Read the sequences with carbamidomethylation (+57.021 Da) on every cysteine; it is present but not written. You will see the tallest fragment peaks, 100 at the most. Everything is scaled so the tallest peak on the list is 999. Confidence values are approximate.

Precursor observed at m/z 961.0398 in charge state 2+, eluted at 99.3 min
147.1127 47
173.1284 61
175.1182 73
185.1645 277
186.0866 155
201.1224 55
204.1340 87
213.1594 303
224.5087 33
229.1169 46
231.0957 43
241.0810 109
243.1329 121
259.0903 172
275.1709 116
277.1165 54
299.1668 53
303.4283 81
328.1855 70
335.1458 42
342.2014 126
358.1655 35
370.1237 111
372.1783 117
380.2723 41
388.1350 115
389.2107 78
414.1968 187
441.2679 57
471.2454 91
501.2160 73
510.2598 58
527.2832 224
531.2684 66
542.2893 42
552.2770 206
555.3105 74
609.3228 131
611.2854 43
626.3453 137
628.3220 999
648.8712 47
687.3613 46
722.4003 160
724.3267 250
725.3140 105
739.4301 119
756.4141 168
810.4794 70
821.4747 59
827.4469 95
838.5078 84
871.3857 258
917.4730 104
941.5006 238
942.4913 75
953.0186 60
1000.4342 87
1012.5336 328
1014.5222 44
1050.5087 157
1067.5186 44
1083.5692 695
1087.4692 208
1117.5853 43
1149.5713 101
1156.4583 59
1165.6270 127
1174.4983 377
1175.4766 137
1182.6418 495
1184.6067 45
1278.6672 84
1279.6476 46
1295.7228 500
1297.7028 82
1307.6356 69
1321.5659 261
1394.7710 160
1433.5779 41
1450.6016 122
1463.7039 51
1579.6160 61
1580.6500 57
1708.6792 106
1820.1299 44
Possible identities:
* ANLDLVLVAANAKPPVCR: 99%
Mods: only the fixed ones
Theoretical neutral mass: 1920.0615 Da
Error: +1.8 ppm
Share of listed intensity explained: 49%
From protein: Translation initiation factor IF-3 (infC, A0ABN3ZDV7)
Residues: 36-53
Neutral mass: 1920.065 Da
Fragment assignments:
175.1182	y1
186.0866	b2
201.1224	int(LD-28)
229.1169	int(LD)
299.1668	b3
328.1855	int(DLV)
335.1458	y2
414.1968	b4
441.2679	int(LDLV)
510.2598	b5-17
527.2832	b5
531.2684	y4
542.2893	y10^2+
609.3228	b6-17
611.2854	y5-17
626.3453	b6
628.3220	y5
722.4003	b7-17
739.4301	b7
756.4141	y6
821.4747	b8-17
827.4469	y7
838.5078	b8
941.5006	y8
1012.5336	y9
1083.5692	y10
1165.6270	y11-17
1182.6418	y11
1295.7228	y12
1394.7710	y13
Likely also present: VLEEEFSSEFGDYNAGK (2+, m/z 960.93): y1 147.1127, y2 204.1340, b2 213.1594, y3 275.1709, b3 342.2014, y4 389.2107, b4 471.2454, y5 552.2770, y7 724.3267, y8 871.3857, y9 1000.4342, y10 1087.4692, y11 1174.4983, y12 1321.5659, y13 1450.6016

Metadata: Taxon: Bacillus atrophaeus ATCC 9372. Sample details: strain: ATCC 9372; material: spores; extract: SDS-PAGE single band, trypsin digest. The protein sample was treated with trypsin for digestion. Mass spectrometer used: Q Exactive HF.